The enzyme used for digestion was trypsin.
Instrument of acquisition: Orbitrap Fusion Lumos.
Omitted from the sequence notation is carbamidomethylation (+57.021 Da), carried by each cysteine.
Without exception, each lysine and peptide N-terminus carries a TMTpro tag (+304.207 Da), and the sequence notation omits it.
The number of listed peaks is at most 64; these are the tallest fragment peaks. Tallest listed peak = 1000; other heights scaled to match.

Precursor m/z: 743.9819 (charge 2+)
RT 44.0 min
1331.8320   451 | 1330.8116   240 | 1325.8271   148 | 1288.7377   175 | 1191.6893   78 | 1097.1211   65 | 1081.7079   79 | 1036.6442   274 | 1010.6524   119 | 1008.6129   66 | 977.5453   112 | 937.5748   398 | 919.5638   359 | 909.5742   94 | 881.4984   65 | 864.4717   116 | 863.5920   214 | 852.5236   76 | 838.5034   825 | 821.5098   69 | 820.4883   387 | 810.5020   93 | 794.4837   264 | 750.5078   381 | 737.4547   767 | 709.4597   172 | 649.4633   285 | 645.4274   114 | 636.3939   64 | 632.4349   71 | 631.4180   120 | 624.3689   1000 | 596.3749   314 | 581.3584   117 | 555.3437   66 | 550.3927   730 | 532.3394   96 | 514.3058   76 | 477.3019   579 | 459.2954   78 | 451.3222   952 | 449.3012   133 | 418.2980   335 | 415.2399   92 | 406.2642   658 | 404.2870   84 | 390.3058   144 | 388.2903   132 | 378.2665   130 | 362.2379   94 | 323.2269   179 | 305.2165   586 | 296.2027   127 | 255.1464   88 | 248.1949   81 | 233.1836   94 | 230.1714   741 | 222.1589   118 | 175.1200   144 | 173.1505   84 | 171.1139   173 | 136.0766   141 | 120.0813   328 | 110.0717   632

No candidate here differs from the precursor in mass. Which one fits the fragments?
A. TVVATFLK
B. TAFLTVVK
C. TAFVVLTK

(B)

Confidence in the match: confident
Assignments: 120.0813 -> imm F; 305.2165 -> cleaved tag; 378.2665 -> a1; 406.2642 -> b1; 449.3012 -> a2; 451.3222 -> y1; 459.2954 -> b2-H2O; 477.3019 -> b2; 550.3927 -> y2; 596.3749 -> a3; 624.3689 -> b3; 632.4349 -> y3-NH3; 649.4633 -> y3; 709.4597 -> a4; 737.4547 -> b4; 750.5078 -> y4; 820.4883 -> b5-H2O; 838.5034 -> b5; 863.5920 -> y5; 909.5742 -> a6; 919.5638 -> b6-H2O; 937.5748 -> b6; 1010.6524 -> y6; 1036.6442 -> b7; 1081.7079 -> y7